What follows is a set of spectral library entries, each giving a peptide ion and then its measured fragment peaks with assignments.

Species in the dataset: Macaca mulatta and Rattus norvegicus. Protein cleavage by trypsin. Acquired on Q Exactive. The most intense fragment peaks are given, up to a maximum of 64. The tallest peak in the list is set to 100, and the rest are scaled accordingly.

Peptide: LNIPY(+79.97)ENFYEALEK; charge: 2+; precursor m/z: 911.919
129.102 18 y_1-H2O
130.086 5 y_1-NH3
136.075 6 Imm-Y
147.112 8 y_1
175.119 7
183.113 8
183.149 4
200.139 9 a_2
209.139 4
211.107 12 b_2-NH3
217.081 6
228.134 100 b_2
233.128 9
237.133 5
244.092 6
261.123 6
341.218 7 b_3
390.164 5
422.205 6
430.143 4
460.276 6 y_4
537.314 5
543.229 5
582.233 7
589.319 6 y_5
602.177 5
614.266 4
682.361 4
697.262 10
701.832 15
702.329 17
752.378 8 y_6
758.373 7
894.206 6
894.578 6
894.885 6
899.447 5 y_7
900.230 6
904.444 4
927.521 7
928.504 4
937.493 6
1013.495 11 y_8
1014.462 7
1015.444 4
1031.502 6
1032.503 8
1037.528 4
1083.024 6
1101.551 9
1105.606 5
1127.510 4
1142.531 15 y_9
1145.588 5
1146.589 7
1151.583 4
1207.579 6
1215.599 4
1216.600 8
1217.622 8
1305.603 10
1345.666 5
1346.667 6
1402.651 70
Match probability: 99%

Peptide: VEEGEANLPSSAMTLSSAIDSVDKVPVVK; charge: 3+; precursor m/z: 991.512
209.139 15
229.117 35 b_2
237.135 14
246.181 15 y_2
258.108 12 internal-GEA
284.160 10
288.202 40
296.196 9 internal-VPV
298.103 13 internal-EEG-H2O
316.113 13 internal-EEG
338.181 8
369.139 8
442.302 99 y_4
468.210 8
474.200 10 internal-PSSAM
485.235 8
557.236 12
586.293 18
596.266 8
597.260 11 b_6-H2O
615.267 11 b_6
669.462 15 y_6
670.316 11
712.281 8 b_7-NH3
716.318 11
729.301 8 b_7
739.391 10
739.892 11
801.061 11
825.362 9 b_8-NH3
842.390 30 b_8
958.148 17
970.602 18 y_9
971.583 10
974.571 11
1002.503 13
1017.516 9
1057.565 13 y_21-NH3++
1066.068 100 y_21++
1083.025 23
1085.623 22 y_10
1122.598 10 y_22++
1140.599 9
1161.561 8
1179.617 12 y_23++
1194.573 11
1198.694 12 y_11
1201.587 9
1215.144 8 y_24++
1269.745 13 y_12
1343.619 27
1356.804 16
1357.754 10
1443.804 36 y_14
1542.809 9
1556.875 14 y_15
1557.909 14
1657.934 17 y_16
1658.908 17
1659.846 10
1671.833 9
1689.838 27
1788.956 10 y_17
2132.116 12
Match probability: 99%

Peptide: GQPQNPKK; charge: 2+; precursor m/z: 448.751
66.497 3
70.066 29 Imm-P
72.081 3
75.056 74
84.045 18 Imm-Q-NH3
84.081 45 Imm-K-NH3
86.097 16
87.079 3
88.040 5
91.057 7
101.108 4 Imm-K
102.055 7
110.072 17
112.087 11
129.066 35
129.102 64 y_1-H2O
130.086 18 y_1-NH3
136.076 3
141.066 17
141.102 2
147.113 29 y_1
152.034 14
158.092 5 a_2
169.061 57 b_2-NH3
175.118 14
186.071 3
186.087 66 b_2
197.128 8
209.102 4
226.118 10 internal-QP
226.154 17 internal-PK
244.163 3
249.239 2
261.064 2
266.160 3
275.208 3 y_2
284.171 8
319.069 2
340.161 18 internal-PQN
340.197 6 internal-NPK
352.871 2
355.206 3
356.211 41 y_6++
360.028 4
361.027 11
362.024 21
372.259 26 y_3
373.118 3
373.623 4
374.617 8
378.217 3
382.624 3
391.696 2
399.228 4
408.567 2
439.211 4
439.704 3
481.243 3
486.304 16 y_4
565.307 4 internal-PQNPK
583.315 4
597.324 3
614.370 3 y_5
711.413 100 y_6
Match probability: 99%

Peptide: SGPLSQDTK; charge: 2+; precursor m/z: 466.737
70.066 69 Imm-P
72.081 35
74.061 14 Imm-T
84.045 14 Imm-Q-NH3
84.081 97 Imm-K-NH3
86.097 55 Imm-L/I
101.071 9 Imm-Q
101.107 7 Imm-K
102.055 17
104.053 6
110.071 41
112.087 6
117.066 5 a_2
120.081 12
129.102 100 y_1-H2O
130.086 25 y_1-NH3
136.076 9
143.117 9
145.061 5 b_2
147.112 42 y_1
155.081 6
173.129 6
175.119 19
183.149 13
185.164 10
201.123 10
203.102 8
211.143 7
224.139 9
226.154 5
234.144 6
239.114 8
240.135 10
242.113 8 b_3
244.165 13
248.160 17 y_2
249.098 10
258.144 8
267.108 18
275.207 5
319.194 7
336.202 15
337.205 54
367.179 5
394.711 12 y_7++
395.170 11
401.687 6
418.232 7
436.194 7
438.254 10
457.203 6
457.737 10 p-H2O++
516.769 6
541.256 8
547.273 7
575.247 6
578.276 22 y_5
648.317 9
660.332 6
688.323 8
691.359 13 y_6
788.410 5 y_7
803.489 6
804.364 8
Match probability: 99%